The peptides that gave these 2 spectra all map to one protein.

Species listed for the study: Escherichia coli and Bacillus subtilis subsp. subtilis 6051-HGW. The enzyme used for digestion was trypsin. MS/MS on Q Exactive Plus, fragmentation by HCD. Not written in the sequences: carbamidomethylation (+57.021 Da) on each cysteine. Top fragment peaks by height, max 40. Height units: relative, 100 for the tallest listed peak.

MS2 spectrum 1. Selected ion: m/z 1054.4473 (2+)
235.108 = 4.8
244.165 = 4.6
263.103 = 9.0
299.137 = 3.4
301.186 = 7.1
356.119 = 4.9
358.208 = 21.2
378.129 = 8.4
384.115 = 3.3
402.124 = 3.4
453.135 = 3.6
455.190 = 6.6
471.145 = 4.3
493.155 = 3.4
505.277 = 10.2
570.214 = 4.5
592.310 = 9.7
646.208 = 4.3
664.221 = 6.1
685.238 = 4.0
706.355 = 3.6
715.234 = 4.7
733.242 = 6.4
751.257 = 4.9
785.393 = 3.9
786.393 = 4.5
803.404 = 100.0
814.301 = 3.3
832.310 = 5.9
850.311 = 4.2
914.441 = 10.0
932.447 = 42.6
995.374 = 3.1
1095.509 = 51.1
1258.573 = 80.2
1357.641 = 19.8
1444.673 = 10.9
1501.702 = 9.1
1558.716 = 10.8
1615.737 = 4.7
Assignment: FDDN[Deamidated]GGGSVYYEPNSFGGPK (very high)
Matched peaks:
- 244.165: y2 +PK
- 301.186: y3 +G
- 358.208: y4 +G
- 505.277: y5 +F
- 592.310: y6 +S
- 706.355: y7 +N
- 803.404: y8 +P
- 932.447: y9 +E
- 1095.509: y10 +Y
- 1258.573: y11 +Y
- 1357.641: y12 +V
- 1444.673: y13 +S
- 1501.702: y14 +G
- 1558.716: y15 +G
- 1615.737: y16 +G
- 263.103: b2 +FD
- 378.129: b3 +D
- 493.155: b4 +N[Deamidated]
- 664.221: b7 +GGG
- 751.257: b8 +S
- 785.393: y8-H2O
- 914.441: y9-H2O
- 646.208: b7-H2O
- 733.242: b8-H2O
- 832.310: b9-H2O
- 995.374: b10-H2O
- 235.108: a2
- 299.137: int PNS

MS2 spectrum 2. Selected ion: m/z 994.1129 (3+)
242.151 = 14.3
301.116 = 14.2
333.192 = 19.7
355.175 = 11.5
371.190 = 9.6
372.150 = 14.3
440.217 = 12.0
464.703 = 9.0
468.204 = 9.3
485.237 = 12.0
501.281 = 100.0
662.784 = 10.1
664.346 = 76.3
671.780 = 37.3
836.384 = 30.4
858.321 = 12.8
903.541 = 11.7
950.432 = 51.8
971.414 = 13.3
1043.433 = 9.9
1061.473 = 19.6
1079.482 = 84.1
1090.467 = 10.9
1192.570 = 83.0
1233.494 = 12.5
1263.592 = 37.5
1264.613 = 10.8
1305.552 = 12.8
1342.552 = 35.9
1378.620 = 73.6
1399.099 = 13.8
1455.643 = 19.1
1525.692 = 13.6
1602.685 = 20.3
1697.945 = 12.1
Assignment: IAGENPDYHTEDLFN[Deamidated]AIENGDYPAWK (very high)
Matched peaks:
- 333.192: y2 +WK
- 501.281: y4 +PA
- 664.346: y5 +Y
- 836.384: y7 +GD
- 950.432: y8 +N
- 1079.482: y9 +E
- 1192.570: y10 +I
- 1263.592: y11 +A
- 1378.620: y12 +N[Deamidated]
- 1525.692: y13 +F
- 1305.552: y22^2
- 242.151: b3 +IAG
- 371.190: b4 +E
- 485.237: b5 +N
- 1342.552: b12
- 671.780: b12^2
- 1455.643: b13 +L
- 1602.685: b14 +F
- 1061.473: y9-H2O
- 468.204: b5-NH3
- 662.784: b12-H2O^2
- 301.116: int GEN
- 355.175: int PAW
- 372.150: int AGEN

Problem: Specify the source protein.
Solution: Vegetative catalase (katA, P26901, Bacillus subtilis).

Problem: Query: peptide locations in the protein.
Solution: IAGENPDYHTEDLFNAIENGDYPAWK (232-257), FDDNGGGSVYYEPNSFGGPK (372-391).

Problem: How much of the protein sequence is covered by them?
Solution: Out of 483 residues, 46; that is 10%.